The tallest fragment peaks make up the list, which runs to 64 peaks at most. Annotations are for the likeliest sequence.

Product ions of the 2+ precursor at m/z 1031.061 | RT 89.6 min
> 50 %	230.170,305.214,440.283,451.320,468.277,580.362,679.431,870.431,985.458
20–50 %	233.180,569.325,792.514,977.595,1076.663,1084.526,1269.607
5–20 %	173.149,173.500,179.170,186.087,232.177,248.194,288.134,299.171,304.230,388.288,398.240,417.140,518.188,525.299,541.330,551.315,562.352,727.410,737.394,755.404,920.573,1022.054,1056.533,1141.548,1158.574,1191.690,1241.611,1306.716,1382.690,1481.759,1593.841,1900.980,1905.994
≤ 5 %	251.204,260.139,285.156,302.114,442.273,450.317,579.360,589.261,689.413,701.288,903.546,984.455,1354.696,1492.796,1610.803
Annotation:
ion	m/z
internal-GQ	186.087
internal-TW-CO	260.139
internal-VGQ	285.156
internal-TW	288.134
internal-GQL	299.171
internal-WD	302.114
whole tag	305.214
internal-VGQL	398.240
internal-WDD	417.140
a1	440.283
y1	451.320
b1	468.277
internal-TWDD	518.188
a2	541.330
b2-H2O	551.315
y2-H2O	562.352
b2	569.325
y2	580.362
y3	679.431
a3	727.410
b3-H2O	737.394
b3	755.404
y4	792.514
b4	870.431
y5-NH3	903.546
y5	920.573
y6	977.595
b5	985.458
p-H2O^2+	1022.054
a6	1056.533
y7	1076.663
b6	1084.526
b7	1141.548
y8	1191.690
a8	1241.611
b8	1269.607
y9	1306.716
a9	1354.696
b9	1382.690
b10	1481.759
y10	1492.796
y11	1593.841
b11	1610.803
Best hit: (+304.21)-YTWDDVGQLVEK(+304.21) (very strong, 99%)
Modifications: a TMTpro tag on the N-terminus and a TMTpro tag on K12 | Share of listed intensity explained: 83% | Observed mass: 2060.107 Da | Residues the ladder does not order: none

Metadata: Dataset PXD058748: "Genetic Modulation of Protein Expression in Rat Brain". Taxonomy: Rattus norvegicus. Sample details: material: whole brain. The protease here was trypsin. The mass spectrometer used was Orbitrap Fusion, with HCD as the fragmentation method.